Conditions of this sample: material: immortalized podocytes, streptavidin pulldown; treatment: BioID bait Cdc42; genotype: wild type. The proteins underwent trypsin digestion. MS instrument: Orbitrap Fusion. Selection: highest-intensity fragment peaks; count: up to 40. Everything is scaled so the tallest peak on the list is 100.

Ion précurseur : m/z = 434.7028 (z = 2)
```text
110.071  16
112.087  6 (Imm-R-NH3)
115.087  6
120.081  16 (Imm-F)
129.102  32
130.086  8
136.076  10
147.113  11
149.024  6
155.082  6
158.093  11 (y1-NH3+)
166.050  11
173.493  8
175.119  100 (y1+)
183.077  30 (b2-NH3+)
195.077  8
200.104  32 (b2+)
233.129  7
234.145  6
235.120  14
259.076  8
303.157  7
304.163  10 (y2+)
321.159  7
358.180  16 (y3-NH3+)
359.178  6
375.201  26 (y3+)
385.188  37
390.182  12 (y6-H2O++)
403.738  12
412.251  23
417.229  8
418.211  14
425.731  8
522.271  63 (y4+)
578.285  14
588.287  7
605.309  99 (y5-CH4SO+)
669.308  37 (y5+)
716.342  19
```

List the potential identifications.
AQM[+15.9949]FAER
Probability: 99%

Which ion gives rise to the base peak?
At m/z 175.119: y1+, corresponding to the last residue (R), charge 1+.

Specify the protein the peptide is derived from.
Probable ATP-dependent RNA helicase DDX27 (DDX27, Q96GQ7), residues 676 to 682.

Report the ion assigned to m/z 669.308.
m/z 669.308 is labelled y5+, which refers to the last 5 residues (MFAER), charge 1+.

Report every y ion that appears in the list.
y1, y2, y3, y4 and y5.